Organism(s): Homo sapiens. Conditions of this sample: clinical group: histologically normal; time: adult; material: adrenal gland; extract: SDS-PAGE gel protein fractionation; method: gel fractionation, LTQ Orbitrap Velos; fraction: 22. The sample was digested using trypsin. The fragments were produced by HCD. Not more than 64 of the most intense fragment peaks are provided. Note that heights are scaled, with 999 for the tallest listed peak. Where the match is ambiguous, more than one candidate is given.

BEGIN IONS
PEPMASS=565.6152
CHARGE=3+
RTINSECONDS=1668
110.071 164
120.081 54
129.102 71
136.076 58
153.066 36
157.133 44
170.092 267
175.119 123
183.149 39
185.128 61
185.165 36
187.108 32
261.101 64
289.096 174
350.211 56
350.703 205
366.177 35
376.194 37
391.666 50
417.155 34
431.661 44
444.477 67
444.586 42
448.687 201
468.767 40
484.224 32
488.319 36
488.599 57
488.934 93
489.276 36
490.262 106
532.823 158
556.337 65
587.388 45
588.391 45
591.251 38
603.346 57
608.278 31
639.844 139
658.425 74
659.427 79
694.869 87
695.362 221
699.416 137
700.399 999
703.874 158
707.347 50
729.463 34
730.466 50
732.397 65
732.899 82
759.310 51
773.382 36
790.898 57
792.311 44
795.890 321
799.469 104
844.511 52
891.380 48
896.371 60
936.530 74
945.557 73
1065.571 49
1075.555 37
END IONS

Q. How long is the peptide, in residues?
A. 14 residues in total.

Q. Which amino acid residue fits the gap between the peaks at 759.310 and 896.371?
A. The spacing of 137.061 matches histidine (H), whose residue mass is 137.059.

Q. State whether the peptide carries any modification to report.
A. Yes, specifically carbamylation on the N-terminus.

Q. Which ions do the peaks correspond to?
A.
175.119  y1 +R
490.262  y4 +SLD
603.346  y5 +L
700.399  y6 +P
350.703  y6^2
799.469  y7 +V
936.530  y8 +H
468.767  y8^2
1065.571  y9 +E
639.844  y11^2 +NV
703.874  y12^2 +Q
289.096  b2 +[Carbamyl]-NM
417.155  b3 +Q
759.310  b6 +NVE
896.371  b7 +H
448.687  b7^2
694.869  y12-18^2
695.362  y12-17^2
261.101  a2
366.177  int. VEH
110.071  imm H

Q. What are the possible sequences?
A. [Carbamyl]-NMQNVEHVPLSLDR - 99%

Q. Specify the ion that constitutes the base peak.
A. The peak at m/z 700.399 is y6: the last 6 residues (PLSLDR), charge 1+.

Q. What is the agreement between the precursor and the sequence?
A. The calculated m/z comes out at 565.6141, for an error of +1.9 ppm.

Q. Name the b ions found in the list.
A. b2, b3, b6 and b7.

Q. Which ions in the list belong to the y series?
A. y1, y4, y5, y6, y7, y8, y9, y11 and y12.